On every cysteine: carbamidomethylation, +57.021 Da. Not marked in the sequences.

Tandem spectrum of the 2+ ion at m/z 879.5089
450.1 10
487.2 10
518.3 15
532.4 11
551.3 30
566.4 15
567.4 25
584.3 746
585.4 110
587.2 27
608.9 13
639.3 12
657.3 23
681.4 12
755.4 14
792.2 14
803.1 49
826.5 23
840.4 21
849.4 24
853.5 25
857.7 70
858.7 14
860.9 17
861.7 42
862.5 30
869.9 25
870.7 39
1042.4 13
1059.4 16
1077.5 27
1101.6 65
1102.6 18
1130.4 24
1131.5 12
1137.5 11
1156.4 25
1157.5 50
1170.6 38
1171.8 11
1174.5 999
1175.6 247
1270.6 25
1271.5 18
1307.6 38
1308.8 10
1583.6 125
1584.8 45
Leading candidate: TVVNKDVFRDPALKR (confidence 90%)
Modifications: none; Calculated monoisotopic mass: 1756.9948 Da; Share of listed intensity explained: 77%; Backbone bonds with an ion: 4 of 14; Species: Homo sapiens; Stretches of unproven order: T1-D6, V7-D10, A12-K14
Fragment annotation: 1174.5 = b10; 584.3 = y5; 1175.6 = b10 isotope; 1583.6 = b14; 585.4 = y5 isotope; 1101.6 = y9; 1157.5 = b10-NH3; 1584.8 = b14 isotope; 551.3 = y9(2+); 1156.4 = b10-H2O; 567.4 = y5-NH3; 657.3 = b6; 1102.6 = y9 isotope; 487.2 = y4

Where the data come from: The sample is from Homo sapiens. Conditions of this sample: material: cultured cells; health: colorectal cancer; mixed cell lines: SW480 (non-metastatic) and SW620 (metastatic). Protein cleavage by trypsin. The spectra were recorded on LTQ Orbitrap Velos. The fragment scans are low resolution (about ±0.5 m/z).